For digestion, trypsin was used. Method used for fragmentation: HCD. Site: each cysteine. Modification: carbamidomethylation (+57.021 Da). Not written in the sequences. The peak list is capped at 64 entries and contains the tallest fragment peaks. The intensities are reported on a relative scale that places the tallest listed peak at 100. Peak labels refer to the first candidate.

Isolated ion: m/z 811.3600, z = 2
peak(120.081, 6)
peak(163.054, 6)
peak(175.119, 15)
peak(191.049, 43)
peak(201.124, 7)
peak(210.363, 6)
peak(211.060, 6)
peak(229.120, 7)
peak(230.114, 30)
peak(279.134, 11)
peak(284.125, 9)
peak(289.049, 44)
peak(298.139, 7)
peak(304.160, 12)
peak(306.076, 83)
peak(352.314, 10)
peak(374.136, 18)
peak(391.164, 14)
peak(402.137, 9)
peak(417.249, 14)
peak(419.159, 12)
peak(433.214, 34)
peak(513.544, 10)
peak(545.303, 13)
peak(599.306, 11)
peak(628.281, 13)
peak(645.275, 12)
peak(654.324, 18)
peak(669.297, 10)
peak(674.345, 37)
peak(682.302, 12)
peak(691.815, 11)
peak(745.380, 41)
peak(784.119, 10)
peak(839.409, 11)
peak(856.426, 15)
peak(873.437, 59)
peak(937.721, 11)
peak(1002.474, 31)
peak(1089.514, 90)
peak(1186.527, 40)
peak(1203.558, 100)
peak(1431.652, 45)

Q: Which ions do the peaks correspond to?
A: y1 +R = 175.119, y2 +E = 304.160, y3 +L = 417.249, y4 +Q = 545.303, y5 +E = 674.345, y6 +A = 745.380, y7 +Q = 873.437, y8 +E = 1002.474, y9 +S = 1089.514, y10 +N = 1203.558, y12 +DL = 1431.652, b1 +[Carbamyl]-M[Oxidation] = 191.049, b2 +D = 306.076, b3 +L = 419.159, y7-NH3 = 856.426, y10-NH3 = 1186.527, a1 = 163.054, a3 = 391.164, int. DL-CO = 201.124, int. DL = 229.120

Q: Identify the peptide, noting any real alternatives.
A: [Carbamyl]-M[Oxidation]DLNSEQAEQLER
Conf.: 99%
Competing matches: none

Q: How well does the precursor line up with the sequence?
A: m/z (calc) = 811.3598; error = +0.3 ppm.

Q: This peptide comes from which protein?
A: Protein FAM98B (FAM98B, Q52LJ0), residues 197 to 209.

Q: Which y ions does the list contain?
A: y1, y2, y3, y4, y5, y6, y7, y8, y9, y10 and y12.

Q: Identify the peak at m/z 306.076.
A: The peak at m/z 306.076 belongs to b2, i.e. the first 2 residues (MD), charge 1+.